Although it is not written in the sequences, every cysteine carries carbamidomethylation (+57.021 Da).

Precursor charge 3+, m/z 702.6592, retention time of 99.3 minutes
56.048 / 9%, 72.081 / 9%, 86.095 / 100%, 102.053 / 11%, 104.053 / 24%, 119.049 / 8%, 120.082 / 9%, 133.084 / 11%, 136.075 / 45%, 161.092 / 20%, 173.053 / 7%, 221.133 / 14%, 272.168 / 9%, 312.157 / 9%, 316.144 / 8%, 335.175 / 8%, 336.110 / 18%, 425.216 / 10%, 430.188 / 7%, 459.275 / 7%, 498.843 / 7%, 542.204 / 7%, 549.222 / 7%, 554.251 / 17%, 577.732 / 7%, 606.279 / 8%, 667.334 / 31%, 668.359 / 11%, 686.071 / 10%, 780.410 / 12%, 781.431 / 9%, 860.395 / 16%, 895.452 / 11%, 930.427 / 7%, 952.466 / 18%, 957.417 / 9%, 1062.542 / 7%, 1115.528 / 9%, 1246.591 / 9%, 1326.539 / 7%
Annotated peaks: 86.10 imm(L/I), 102.05 imm(E), 104.05 imm(M), 136.08 imm(Y), 161.09 a2, 173.05 int GD, 425.22 y3, 430.19 int LSND, 554.25 y4, 667.33 y5, 780.41 y6, 860.40 b8, 895.45 y7, 952.47 y8, 1115.53 y9, 1326.54 b12
Proposed sequence: TSLSNDLEMYGDIIESYR
Conf.: fairly high, 90%
Modifications: none | Chemical formula: C90H140N22O34S | Error: -3.1 ppm | Share of listed intensity explained: 61% | Cleavages seen: 8 of 17 | Organism: Haloferax mediterranei

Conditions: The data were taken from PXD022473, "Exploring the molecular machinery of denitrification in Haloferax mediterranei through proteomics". The biological material was derived from Haloferax mediterranei ATCC 33500. The sample: strain: R-4 (ATCC 33500); material: membrane fraction (detergent micelles); genotype: wild type; treatment: anaerobic with 50 mM nitrate (denitrifying); time: 6 days anaerobic incubation; medium: 20% salt water with 0.5% yeast extract; extract: Triton X-100 solubilised membrane proteins; method: reversed-phase peptide LC, positive ESI QTOF, Auto MS/MS. Protease for the digest: trypsin. The technique used to fragment the peptides was CID.